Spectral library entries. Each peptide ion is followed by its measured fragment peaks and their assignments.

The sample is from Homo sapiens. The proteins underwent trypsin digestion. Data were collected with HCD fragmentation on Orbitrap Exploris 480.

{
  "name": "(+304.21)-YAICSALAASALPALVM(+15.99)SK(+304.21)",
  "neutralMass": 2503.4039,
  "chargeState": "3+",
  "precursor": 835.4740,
  "data": {"120.081": 35, "136.076": [25, "immonium Y"], "141.102": 20, "155.578": 9, "169.097": 36, "174.152": 9, "175.119": 14, "183.150": 13, "184.639": 9, "226.666": 23, "230.171": 15, "243.097": 11, "282.181": [29, "int ALP"], "305.215": [27, "intact tag"], "378.208": 14, "379.955": 9, "388.289": 15, "395.725": 17, "407.036": 9, "412.719": 26, "421.725": 17, "448.236": 79, "451.321": [41, "y1"], "457.242": 40, "457.771": 10, "513.784": 39, "533.318": [14, "y7++"], "538.352": [43, "y2"], "539.315": [19, "b2"], "549.303": 26, "554.051": 10, "621.390": [33, "y3-CH4SO"], "652.399": [24, "b3"], "685.388": [26, "y3"], "720.455": [15, "y4-CH4SO"], "721.637": 11, "755.408": [21, "b4"], "784.455": [14, "y4"], "820.407": 10, "824.432": [29, "b5-H2O"], "842.440": [25, "b5"], "896.469": 15, "913.477": [100, "b6"], "988.537": 10, "1001.632": [33, "y7-CH4SO"], "1026.562": [18, "b7"], "1065.631": [22, "y7"], "1466.638": 11, "1482.110": 11, "1535.349": 12, "2281.543": 10, "2297.850": 11, "2385.498": 18, "2468.889": 19}
}
Estimated confidence: 99%